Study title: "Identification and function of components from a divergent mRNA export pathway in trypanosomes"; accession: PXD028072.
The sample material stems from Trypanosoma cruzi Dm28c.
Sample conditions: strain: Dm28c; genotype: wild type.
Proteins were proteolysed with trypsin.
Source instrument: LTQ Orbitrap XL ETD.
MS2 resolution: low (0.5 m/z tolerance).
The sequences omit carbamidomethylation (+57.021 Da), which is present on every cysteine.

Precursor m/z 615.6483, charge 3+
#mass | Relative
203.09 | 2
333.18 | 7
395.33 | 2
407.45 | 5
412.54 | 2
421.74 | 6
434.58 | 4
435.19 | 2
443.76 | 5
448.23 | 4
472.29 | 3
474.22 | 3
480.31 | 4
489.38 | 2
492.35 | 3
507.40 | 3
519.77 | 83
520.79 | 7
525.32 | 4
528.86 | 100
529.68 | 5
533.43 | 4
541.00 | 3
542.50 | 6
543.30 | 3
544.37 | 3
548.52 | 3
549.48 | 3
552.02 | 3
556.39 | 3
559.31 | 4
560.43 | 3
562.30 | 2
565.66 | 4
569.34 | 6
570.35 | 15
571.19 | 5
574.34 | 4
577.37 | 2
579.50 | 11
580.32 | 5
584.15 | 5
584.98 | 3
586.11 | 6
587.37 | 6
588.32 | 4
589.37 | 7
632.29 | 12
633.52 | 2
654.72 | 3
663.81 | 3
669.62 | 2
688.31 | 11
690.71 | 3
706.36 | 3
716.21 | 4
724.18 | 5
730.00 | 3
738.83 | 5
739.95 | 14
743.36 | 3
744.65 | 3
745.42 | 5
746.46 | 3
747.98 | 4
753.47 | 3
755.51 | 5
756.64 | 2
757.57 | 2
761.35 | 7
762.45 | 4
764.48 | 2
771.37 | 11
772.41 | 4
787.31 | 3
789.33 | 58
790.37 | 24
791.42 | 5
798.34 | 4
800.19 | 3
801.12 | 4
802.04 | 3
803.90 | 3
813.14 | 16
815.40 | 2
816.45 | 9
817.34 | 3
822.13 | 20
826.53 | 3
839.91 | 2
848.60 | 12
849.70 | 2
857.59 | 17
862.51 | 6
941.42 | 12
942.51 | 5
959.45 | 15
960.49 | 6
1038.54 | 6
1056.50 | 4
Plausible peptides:
- MADKLETPPTELADVSK: 0.99
Modifications: none
Formula: C79H133N19O29S
Theoretical neutral mass: 1843.9237 Da
Peak annotations:
y3	333.18
y4	448.23
y6	632.29
y8	862.51
y9	959.45
y10	1056.50
y10++	528.86
y11++	579.50
y15++	822.13
y16++	857.59
b2	203.09
b5	559.31
b6	688.31
b7	789.33
y7-H2O	743.36
y9-H2O	941.42
y10-H2O++	519.77
y11-H2O++	570.35
y15-H2O++	813.14
y16-H2O++	848.60
b7-H2O	771.37
b7 isotope	790.37
y9-H2O isotope	942.51
y9 isotope	960.49